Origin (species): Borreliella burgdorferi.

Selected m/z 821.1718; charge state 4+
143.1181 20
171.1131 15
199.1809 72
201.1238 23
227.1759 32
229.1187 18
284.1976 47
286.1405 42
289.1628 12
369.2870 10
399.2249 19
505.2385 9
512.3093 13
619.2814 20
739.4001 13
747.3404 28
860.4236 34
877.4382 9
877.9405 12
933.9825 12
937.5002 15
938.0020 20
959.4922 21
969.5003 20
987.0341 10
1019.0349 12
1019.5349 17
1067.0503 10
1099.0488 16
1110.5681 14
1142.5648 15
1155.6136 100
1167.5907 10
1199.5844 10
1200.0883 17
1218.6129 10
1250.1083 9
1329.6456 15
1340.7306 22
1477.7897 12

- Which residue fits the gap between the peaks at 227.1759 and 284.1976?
  Taking the difference yields 57.0217, in agreement with glycine (G), residue mass 57.0215.

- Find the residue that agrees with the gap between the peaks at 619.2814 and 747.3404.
  gap=128.0590; residue=glutamine (Q); residue mass=128.0586

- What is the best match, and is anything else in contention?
  IIGIDLGTTNSC(+57.02)VAIM(+15.99)EHGKPVVIQNSEGGR
Estimated probability: 0.99
Close rivals: nothing close

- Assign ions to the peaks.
  143.1181 (internal IG-CO), 171.1131 (internal IG), 199.1809 (a2), 201.1238 (internal ID-CO), 227.1759 (b2), 229.1187 (internal ID), 284.1976 (b3), 286.1405 (internal GID), 289.1628 (y3), 399.2249 (internal IGID), 505.2385 (y5), 512.3093 (b5), 619.2814 (y6), 739.4001 (y14 2+), 747.3404 (y7), 860.4236 (y8), 877.4382 (y16 2+), 877.9405 (y16 2+ isotope), 933.9825 (y17 2+), 937.5002 (y18-CH4SO 2+), 938.0020 (y18-CH4SO 2+ isotope), 959.4922 (y9), 969.5003 (y18 2+), 987.0341 (y19-CH4SO 2+), 1019.0349 (y19 2+), 1019.5349 (y19 2+ isotope), 1067.0503 (y20-CH4SO 2+), 1099.0488 (y20 2+), 1110.5681 (y21-CH4SO 2+), 1142.5648 (y21 2+), 1155.6136 (y11), 1167.5907 (y22-CH4SO 2+), 1199.5844 (y22 2+), 1200.0883 (y22 2+ isotope), 1250.1083 (y23 2+), 1340.7306 (y13), 1477.7897 (y14)

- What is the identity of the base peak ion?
  The signal at m/z 1155.6136 corresponds to y11, namely the last 11 residues (PVVIQNSEGGR), charge 1+.